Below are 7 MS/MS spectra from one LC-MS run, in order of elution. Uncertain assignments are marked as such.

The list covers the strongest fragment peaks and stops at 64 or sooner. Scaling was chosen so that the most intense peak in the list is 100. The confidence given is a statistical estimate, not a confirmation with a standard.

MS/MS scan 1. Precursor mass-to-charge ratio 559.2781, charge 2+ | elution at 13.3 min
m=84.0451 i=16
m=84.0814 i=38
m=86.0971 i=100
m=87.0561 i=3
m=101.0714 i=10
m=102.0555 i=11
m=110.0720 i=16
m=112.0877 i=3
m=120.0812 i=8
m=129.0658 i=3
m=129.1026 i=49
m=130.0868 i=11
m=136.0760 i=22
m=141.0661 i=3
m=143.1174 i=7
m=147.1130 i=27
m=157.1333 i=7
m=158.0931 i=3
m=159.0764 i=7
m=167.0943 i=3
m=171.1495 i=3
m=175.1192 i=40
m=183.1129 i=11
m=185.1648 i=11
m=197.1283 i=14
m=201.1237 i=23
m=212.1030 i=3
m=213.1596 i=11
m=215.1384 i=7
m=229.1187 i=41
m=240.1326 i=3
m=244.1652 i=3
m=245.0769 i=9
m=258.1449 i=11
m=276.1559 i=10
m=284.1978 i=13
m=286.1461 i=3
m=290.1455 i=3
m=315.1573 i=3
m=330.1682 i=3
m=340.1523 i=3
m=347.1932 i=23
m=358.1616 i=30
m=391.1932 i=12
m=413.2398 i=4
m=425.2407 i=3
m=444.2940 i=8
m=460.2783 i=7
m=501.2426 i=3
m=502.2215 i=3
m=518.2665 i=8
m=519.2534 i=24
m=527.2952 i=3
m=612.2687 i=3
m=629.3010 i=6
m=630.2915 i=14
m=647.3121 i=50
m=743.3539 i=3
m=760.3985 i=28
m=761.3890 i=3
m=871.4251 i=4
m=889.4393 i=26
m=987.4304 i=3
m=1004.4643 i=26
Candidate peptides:
#1 LDEIQQTDR, 99%
Matched intensity: 57% | Cleavages seen: 8 of 8 | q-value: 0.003 | Order taken from the database: none
Peak labels: 175.1192 y1 | 290.1455 y2 | 391.1932 y3 | 519.2534 y4 | 647.3121 y5 | 760.3985 y6 | 889.4393 y7 | 1004.4643 y8 | 229.1187 b2 | 358.1616 b3 | 158.0931 y1-NH3 | 501.2426 y4-H2O | 502.2215 y4-NH3 | 629.3010 y5-H2O | 630.2915 y5-NH3 | 315.1573 y5-H2O^2+ | 871.4251 y7-H2O | 987.4304 y8-NH3 | 340.1523 b3-H2O | 201.1237 a2 | 330.1682 a3 | 245.0769 int DE | 84.0451 immonium E-H2O | 86.0971 immonium L/I | 101.0714 immonium Q | 102.0555 immonium E | 112.0877 immonium R-NH3

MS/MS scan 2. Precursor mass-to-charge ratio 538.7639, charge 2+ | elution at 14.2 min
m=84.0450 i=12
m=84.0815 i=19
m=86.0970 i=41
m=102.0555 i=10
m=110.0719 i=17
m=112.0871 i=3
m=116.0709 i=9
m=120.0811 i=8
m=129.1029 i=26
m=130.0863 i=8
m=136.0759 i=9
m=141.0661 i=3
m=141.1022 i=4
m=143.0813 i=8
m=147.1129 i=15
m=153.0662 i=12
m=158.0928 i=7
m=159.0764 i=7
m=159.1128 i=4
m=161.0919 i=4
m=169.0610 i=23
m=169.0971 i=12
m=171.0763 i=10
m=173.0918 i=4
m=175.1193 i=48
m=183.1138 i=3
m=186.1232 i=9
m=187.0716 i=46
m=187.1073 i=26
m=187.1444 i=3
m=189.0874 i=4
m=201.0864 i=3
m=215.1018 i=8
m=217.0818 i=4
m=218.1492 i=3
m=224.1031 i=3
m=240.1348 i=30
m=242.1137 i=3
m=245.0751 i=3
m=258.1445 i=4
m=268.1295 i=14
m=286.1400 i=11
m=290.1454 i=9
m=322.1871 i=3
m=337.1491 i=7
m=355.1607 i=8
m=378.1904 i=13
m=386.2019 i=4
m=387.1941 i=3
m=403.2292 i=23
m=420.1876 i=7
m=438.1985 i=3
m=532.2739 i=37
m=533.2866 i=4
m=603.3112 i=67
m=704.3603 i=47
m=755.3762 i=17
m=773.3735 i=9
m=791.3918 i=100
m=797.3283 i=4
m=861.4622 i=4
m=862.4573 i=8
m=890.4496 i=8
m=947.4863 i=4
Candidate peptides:
#1 EGVSTAELDR, 99%
Matched intensity: 68% | Cleavages seen: 9 of 9 | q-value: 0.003 | Order taken from the database: none
Peak labels: 175.1193 y1 | 290.1454 y2 | 403.2292 y3 | 532.2739 y4 | 603.3112 y5 | 704.3603 y6 | 791.3918 y7 | 947.4863 y9 | 187.0716 b2 | 286.1400 b3 | 158.0928 y1-NH3 | 386.2019 y3-NH3 | 773.3735 y7-H2O | 387.1941 y7-H2O^2+ | 169.0610 b2-H2O | 268.1295 b3-H2O | 355.1607 b4-H2O | 102.0555 a1 | 159.0764 a2 | 258.1445 a3 | 159.1128 int VS-CO | 161.0919 int ST-CO | 169.0971 int VS-H2O | 171.0763 int ST-H2O | 173.0918 int TA | 187.1073 int VS | 189.0874 int ST | 201.0864 int AE | 84.0450 immonium E-H2O | 86.0970 immonium L/I | 112.0871 immonium R-NH3

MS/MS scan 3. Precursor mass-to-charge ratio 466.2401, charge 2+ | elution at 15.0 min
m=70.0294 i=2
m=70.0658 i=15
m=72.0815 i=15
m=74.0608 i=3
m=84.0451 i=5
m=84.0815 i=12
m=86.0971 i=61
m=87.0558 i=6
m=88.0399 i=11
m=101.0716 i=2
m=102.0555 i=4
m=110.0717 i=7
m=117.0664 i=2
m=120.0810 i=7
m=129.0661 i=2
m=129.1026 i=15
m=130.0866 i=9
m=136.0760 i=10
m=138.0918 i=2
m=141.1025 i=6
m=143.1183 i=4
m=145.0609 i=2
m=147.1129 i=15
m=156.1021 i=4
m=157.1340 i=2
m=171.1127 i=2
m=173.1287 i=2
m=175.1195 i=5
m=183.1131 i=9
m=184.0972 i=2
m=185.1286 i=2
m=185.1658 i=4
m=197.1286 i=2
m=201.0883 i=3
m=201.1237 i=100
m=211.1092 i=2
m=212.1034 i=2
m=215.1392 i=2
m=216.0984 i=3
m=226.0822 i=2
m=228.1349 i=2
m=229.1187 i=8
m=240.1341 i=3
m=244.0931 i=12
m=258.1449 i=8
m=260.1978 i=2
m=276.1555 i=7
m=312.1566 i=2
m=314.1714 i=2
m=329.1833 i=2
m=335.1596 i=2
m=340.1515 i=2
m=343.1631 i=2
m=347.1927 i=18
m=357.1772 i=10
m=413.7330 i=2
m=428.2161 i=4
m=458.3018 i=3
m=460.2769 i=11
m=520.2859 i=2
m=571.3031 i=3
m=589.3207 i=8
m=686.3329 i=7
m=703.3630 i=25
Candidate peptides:
#1 DLNELAEK, 95%
Matched intensity: 74% | Cleavages seen: 6 of 7 | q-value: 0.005 | Order taken from the database: D1-L2
Peak labels: 147.1129 y1 | 276.1555 y2 | 347.1927 y3 | 460.2769 y4 | 589.3207 y5 | 703.3630 y6 | 229.1187 b2 | 343.1631 b3 | 129.1026 y1-H2O | 130.0866 y1-NH3 | 258.1449 y2-H2O | 329.1833 y3-H2O | 686.3329 y6-NH3 | 211.1092 b2-H2O | 88.0399 a1 | 201.1237 a2 | 157.1340 int LA-CO | 185.1286 int LA | 201.0883 int AE | 216.0984 int NE-CO | 226.0822 int NE-H2O | 228.1349 int LN | 244.0931 int NE | 314.1714 int ELA | 357.1772 int LNE | 428.2161 int NELA | 84.0451 immonium E-H2O | 84.0815 immonium K-NH3 | 86.0971 immonium L/I | 87.0558 immonium N | 102.0555 immonium E

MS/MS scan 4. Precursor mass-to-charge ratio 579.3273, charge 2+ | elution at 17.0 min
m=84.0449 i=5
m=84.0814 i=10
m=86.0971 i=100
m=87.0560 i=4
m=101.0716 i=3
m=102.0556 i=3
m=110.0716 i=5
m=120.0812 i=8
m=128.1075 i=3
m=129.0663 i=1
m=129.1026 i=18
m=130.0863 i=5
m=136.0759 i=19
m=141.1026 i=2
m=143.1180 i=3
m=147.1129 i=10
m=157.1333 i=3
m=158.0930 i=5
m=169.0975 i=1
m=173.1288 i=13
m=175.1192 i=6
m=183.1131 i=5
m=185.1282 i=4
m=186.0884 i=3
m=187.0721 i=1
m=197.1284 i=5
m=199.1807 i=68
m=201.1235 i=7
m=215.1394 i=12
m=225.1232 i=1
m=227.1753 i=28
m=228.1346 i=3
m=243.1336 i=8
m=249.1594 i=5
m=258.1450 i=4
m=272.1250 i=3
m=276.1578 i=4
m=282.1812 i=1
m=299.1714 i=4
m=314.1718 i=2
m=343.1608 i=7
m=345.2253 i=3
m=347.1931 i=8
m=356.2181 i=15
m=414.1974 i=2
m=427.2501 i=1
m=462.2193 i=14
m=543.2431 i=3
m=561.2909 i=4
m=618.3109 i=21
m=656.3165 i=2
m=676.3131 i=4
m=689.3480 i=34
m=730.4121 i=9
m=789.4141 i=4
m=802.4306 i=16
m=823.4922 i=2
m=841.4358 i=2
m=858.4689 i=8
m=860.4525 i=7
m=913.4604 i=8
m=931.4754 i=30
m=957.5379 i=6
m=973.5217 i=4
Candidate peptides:
#1 LIEIAGVDAEK, 90%
Matched intensity: 74% | Cleavages seen: 9 of 10 | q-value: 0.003 | Order taken from the database: none
Peak labels: 147.1129 y1 | 276.1578 y2 | 347.1931 y3 | 462.2193 y4 | 561.2909 y5 | 618.3109 y6 | 689.3480 y7 | 802.4306 y8 | 931.4754 y9 | 227.1753 b2 | 356.2181 b3 | 129.1026 y1-H2O | 130.0863 y1-NH3 | 258.1450 y2-H2O | 913.4604 y9-H2O | 199.1807 a2 | 101.0716 int AG-CO | 129.0663 int AG | 157.1333 int IA-CO | 185.1282 int IA | 187.0721 int DA | 215.1394 int IE-CO | 225.1232 int IE-H2O | 228.1346 int AGV | 243.1336 int IE | 272.1250 int GVD | 314.1718 int EIA | 343.1608 int AGVD | 84.0449 immonium E-H2O | 84.0814 immonium K-NH3 | 86.0971 immonium L/I | 102.0556 immonium E

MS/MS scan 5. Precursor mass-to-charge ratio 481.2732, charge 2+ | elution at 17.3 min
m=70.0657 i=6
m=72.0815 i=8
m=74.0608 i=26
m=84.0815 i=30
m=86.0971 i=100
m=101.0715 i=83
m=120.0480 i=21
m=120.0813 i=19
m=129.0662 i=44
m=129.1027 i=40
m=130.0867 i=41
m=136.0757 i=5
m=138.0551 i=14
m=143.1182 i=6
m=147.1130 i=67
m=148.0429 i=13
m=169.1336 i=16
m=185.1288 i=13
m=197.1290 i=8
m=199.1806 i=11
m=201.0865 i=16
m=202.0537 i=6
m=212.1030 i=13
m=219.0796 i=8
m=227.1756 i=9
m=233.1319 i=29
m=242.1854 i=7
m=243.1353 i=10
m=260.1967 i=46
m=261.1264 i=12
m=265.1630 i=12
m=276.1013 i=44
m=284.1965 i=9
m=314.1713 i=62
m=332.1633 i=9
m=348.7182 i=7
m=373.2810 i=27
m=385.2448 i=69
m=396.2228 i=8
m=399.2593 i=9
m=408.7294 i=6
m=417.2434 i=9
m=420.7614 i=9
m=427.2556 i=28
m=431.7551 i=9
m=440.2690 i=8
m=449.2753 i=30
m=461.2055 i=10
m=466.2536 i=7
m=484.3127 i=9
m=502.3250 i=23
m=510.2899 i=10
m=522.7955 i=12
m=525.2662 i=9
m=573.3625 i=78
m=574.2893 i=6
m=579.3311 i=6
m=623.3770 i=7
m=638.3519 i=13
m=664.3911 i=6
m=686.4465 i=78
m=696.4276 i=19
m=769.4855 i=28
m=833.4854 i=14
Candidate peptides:
#1 GAM(ox)LAELLK, 98%
Matched intensity: 80% | Cleavages seen: 7 of 8 | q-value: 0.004 | Order taken from the database: G1-A2
Peak labels: 147.1130 y1 | 260.1967 y2 | 373.2810 y3 | 502.3250 y4 | 573.3625 y5 | 686.4465 y6 | 833.4854 y7 | 417.2434 y7^2+ | 129.0662 b2 | 276.1013 b3 | 129.1027 y1-H2O | 130.0867 y1-NH3 | 242.1854 y2-H2O | 484.3127 y4-H2O | 769.4855 y7-CH4SO | 385.2448 y7-CH4SO^2+ | 408.7294 y7-NH3^2+ | 212.1030 b3-CH4SO | 396.2228 b5-CH4SO | 525.2662 b6-CH4SO | 638.3519 b7-CH4SO | 101.0715 a2 | 449.2753 prec-CH4SO^2+ | 185.1288 int LA | 199.1806 int LL-CO | 201.0865 int AE | 219.0796 int AM(ox) | 227.1756 int LL | 233.1319 int M(ox)L-CO | 243.1353 int EL | 261.1264 int M(ox)L | 314.1713 int LAE | 332.1633 int AM(ox)L | 427.2556 int LAEL | 461.2055 int M(ox)LAE | 84.0815 immonium K-NH3 | 86.0971 immonium L/I

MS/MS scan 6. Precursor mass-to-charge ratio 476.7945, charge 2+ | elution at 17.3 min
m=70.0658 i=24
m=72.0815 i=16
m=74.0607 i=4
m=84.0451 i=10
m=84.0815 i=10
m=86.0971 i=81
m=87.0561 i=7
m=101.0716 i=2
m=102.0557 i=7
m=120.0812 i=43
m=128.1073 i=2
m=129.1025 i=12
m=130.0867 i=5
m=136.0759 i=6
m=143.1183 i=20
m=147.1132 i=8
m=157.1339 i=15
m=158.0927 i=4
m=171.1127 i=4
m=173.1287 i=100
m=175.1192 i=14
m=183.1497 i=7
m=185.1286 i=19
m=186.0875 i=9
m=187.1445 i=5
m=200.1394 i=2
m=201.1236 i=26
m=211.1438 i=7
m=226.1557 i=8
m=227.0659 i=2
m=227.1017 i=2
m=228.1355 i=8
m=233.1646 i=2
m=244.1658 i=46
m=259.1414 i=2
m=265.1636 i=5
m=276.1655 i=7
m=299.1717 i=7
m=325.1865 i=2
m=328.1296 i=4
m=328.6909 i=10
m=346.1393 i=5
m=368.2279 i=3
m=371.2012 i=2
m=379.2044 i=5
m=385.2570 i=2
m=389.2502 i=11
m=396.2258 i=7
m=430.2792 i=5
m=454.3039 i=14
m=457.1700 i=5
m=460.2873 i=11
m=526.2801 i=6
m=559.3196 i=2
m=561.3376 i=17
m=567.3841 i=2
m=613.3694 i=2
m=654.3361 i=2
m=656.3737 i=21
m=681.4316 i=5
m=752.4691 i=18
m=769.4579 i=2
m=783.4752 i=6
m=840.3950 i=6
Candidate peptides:
#1 SLANLPIPK, 95%
Matched intensity: 62% | Cleavages seen: 6 of 8 | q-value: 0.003 | Order taken from the database: S1-L2, P6-I7
Peak labels: 147.1132 y1 | 244.1658 y2 | 454.3039 y4 | 567.3841 y5 | 681.4316 y6 | 752.4691 y7 | 201.1236 b2 | 129.1025 y1-H2O | 130.0867 y1-NH3 | 226.1557 y2-H2O | 368.2279 y7-NH3^2+ | 173.1287 a2 | 157.1339 int LA-CO | 158.0927 int AN-CO | 183.1497 int LP-CO | 185.1286 int LA | 186.0875 int AN | 200.1394 int NL-CO | 211.1438 int LP | 228.1355 int NL | 299.1717 int LAN | 325.1865 int NLP | 396.2258 int ANLP | 70.0658 immonium P | 84.0815 immonium K-NH3 | 86.0971 immonium L/I | 87.0561 immonium N

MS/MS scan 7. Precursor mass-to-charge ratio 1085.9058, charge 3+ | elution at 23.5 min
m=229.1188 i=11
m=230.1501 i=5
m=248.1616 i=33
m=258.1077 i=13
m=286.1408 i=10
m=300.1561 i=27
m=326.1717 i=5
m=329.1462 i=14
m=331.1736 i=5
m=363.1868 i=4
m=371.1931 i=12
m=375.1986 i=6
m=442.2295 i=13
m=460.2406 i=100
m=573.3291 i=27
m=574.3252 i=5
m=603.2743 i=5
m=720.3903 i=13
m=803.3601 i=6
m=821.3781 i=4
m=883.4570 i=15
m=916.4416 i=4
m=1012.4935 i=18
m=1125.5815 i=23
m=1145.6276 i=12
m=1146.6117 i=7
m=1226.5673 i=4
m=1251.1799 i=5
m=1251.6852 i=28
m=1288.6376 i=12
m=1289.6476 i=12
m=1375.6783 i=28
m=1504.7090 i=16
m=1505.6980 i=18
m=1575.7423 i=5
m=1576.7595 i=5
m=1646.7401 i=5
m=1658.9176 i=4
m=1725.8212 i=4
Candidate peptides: unknown

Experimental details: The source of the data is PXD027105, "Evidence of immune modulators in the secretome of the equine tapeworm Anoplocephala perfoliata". Sample details: organism: Anoplocephala perfoliata; material: excretory-secretory products (culture supernatant of adult worms); medium: supplemented DMEM; time: 5 h in vitro maintenance. Protein cleavage by trypsin. Mass spectrometer used: Q Exactive HF.